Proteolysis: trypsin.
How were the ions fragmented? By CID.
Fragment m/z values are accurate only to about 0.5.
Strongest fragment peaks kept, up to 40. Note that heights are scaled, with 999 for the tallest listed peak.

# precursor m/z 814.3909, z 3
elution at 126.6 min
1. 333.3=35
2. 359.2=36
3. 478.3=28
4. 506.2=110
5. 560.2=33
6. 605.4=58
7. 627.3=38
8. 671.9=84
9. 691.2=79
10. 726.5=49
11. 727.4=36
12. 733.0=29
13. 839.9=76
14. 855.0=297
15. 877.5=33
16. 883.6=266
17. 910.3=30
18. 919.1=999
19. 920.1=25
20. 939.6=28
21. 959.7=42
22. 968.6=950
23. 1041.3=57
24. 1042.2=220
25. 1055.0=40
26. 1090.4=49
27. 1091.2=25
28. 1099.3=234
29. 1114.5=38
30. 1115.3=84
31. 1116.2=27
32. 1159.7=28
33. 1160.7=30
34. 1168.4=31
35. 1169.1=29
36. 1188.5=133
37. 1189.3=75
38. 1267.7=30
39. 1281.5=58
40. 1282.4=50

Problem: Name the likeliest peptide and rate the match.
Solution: DENFVASNLALGSEFHYVDWK
Match probability: 99%
Also possible: none close

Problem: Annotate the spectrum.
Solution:
  333.3 y2
  1267.7 y10
  726.5 y12^2
  839.9 y14^2
  883.6 y15^2
  919.1 y16^2
  968.6 y17^2
  1042.2 y18^2
  1099.3 y19^2
  359.2 b3
  506.2 b4
  605.4 b5
  877.5 b8
  1055.0 b19^2
  478.3 a4

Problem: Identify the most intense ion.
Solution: m/z 919.1 is due to y16^2, that is, the last 16 residues (ASNLALGSEFHYVDWK), charge 2+.

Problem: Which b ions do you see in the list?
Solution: b3, b4, b5, b8 and b19.

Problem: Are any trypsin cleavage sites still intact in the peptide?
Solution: Missed cleavages: none.